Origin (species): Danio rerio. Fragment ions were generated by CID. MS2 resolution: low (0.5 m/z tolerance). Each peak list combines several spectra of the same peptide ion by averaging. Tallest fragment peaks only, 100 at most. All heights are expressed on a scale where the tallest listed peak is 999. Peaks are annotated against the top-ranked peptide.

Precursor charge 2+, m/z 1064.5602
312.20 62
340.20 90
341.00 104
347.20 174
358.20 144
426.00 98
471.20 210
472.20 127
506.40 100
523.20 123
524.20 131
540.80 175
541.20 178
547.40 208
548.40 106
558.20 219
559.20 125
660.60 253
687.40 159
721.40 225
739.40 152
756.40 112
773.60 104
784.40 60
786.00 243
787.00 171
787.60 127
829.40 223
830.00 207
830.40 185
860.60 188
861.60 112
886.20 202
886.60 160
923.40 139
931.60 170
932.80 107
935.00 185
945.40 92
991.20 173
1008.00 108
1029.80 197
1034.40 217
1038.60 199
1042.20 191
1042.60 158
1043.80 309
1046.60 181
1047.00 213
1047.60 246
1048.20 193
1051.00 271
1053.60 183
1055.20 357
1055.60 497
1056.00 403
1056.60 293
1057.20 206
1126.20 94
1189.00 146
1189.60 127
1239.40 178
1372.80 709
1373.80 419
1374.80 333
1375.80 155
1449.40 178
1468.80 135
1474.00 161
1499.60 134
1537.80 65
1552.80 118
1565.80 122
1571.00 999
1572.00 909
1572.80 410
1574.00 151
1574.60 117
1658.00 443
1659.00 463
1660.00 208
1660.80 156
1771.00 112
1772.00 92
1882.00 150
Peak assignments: b3-H2O = 340.20 | y3 = 347.20 | b3 = 358.20 | b4 = 471.20 | b5-NH3 = 541.20 | y5 = 547.40 | b5 = 558.20 | y6 = 660.60 | b7-NH3 = 739.40 | b7 = 756.40 | y7 = 773.60 | y15(2+) = 786.00 | y8 = 860.60 | y8 isotope = 861.60 | y17(2+) = 886.20 | b9-NH3 = 923.40 | y9 = 931.60 | y10-NH3 = 1042.60 | precursor-H2O(2+) = 1055.60 | y13 = 1372.80 | y13 isotope = 1373.80 | b14 = 1468.80 | y14 = 1474.00 | y15 = 1571.00 | y15 isotope = 1572.00 | y16 = 1658.00 | y16 isotope = 1659.00 | y17 = 1771.00 | y17 isotope = 1772.00
Best hit: NQDLSPTPSEQASILSLVTK (99%)
Formula: C91H154N24O34 | Cleavages seen: 11 of 19 | From protein: Interleukin enhancer-binding factor 2 homolog (ilf2, Q6NZ06) | Position in protein: 61-80 | Protein's organism: Danio rerio | Stretches of unproven order: N1-D3, P8-Q11, S16-L17, V18-K20